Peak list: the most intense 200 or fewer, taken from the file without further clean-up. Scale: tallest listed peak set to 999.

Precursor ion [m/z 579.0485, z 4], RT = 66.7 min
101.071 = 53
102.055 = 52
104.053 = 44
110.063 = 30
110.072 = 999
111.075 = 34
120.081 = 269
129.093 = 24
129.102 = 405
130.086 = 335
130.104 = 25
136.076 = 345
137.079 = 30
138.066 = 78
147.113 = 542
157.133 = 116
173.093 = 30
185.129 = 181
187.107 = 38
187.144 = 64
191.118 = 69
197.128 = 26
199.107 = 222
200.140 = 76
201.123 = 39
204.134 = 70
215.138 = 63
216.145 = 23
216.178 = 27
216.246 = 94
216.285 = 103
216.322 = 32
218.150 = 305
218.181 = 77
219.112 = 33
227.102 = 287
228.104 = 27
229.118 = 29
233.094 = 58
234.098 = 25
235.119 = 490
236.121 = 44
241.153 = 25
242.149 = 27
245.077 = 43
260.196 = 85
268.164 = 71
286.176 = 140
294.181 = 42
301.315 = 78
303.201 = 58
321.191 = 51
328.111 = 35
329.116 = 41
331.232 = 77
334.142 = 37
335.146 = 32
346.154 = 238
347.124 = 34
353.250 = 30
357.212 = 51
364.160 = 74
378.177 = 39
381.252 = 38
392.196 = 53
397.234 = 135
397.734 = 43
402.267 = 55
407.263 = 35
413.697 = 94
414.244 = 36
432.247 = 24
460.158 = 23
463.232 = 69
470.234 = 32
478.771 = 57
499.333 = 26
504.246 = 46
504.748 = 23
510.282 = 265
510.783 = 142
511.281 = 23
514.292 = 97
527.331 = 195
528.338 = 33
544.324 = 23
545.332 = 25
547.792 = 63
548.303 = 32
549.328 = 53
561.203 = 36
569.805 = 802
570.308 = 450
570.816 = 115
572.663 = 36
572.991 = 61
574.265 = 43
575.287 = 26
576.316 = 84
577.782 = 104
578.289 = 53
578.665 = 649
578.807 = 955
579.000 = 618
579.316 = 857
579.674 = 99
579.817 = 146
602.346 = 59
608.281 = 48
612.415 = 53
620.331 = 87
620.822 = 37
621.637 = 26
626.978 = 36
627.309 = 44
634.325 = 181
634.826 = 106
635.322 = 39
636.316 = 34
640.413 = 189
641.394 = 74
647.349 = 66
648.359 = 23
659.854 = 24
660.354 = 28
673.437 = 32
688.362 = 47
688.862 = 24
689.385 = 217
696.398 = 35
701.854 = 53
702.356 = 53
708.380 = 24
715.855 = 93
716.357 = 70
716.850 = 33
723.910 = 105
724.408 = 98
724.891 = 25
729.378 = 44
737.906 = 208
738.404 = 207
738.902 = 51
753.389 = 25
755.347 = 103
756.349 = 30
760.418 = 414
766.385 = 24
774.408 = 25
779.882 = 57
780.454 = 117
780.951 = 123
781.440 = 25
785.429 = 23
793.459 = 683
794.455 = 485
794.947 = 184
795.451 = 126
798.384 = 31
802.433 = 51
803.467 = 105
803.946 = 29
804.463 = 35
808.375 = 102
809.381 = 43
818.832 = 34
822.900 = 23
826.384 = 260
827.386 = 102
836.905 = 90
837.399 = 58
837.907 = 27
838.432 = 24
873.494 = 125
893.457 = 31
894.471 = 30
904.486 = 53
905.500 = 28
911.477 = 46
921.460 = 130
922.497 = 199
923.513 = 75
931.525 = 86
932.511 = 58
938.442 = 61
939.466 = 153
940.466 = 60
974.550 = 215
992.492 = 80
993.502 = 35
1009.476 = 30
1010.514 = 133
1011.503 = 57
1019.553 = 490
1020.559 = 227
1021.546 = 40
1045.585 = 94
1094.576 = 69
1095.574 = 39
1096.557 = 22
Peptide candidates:
1. VRTESYRDFIYQNPHIFK: strong, 90%
Modifications: none
Elemental formula: C107H157N29O29
Precursor mass error: -2.3 ppm
Share of listed intensity explained: 20%
From protein: Protein arginine N-methyltransferase 3 (Prmt3, Q922H1)
Organism: Mus musculus
Order taken from the database: V1-D8, F9-I10
Fragment matches: immonium H at 110.072; y1 at 147.113; b4-NH3 2+ at 235.119; y1-H2O at 129.102; immonium Y at 136.076; y1-NH3 at 130.086; b2-NH3 2+ at 120.081; b10 2+ at 634.325; b16 2+ at 1010.514; b10 2+ iso1 at 634.826; b11 2+ at 715.855; b13 2+ at 836.905; y3 2+ at 204.134; b11 2+ iso1 at 716.357; b12 2+ at 779.882; immonium Q at 101.071; immonium E at 102.055; y5 2+ at 321.191; b8 2+ at 504.246; y2 at 294.181; b10 2+ iso2 at 635.322; y3 at 407.263; b15 3+ at 636.316; immonium H iso1 at 111.075; immonium Y iso1 at 137.079; y1-H2O iso1 at 130.104; y4 at 544.324; b8 2+ iso1 at 504.748
Probably co-isolated: HPEPFFALAK (2+), giving y2 at 218.150; y3 at 331.232; b3 at 364.160; y4 at 402.267; b5 at 608.281; b6 at 755.347; y7 at 793.459; b7 at 826.384; y8 at 922.497; b8 at 939.466; y9 at 1019.553

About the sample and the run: Source species: Mus musculus. enzyme=trypsin. Spectra from Q Exactive HF, fragmentation method HCD.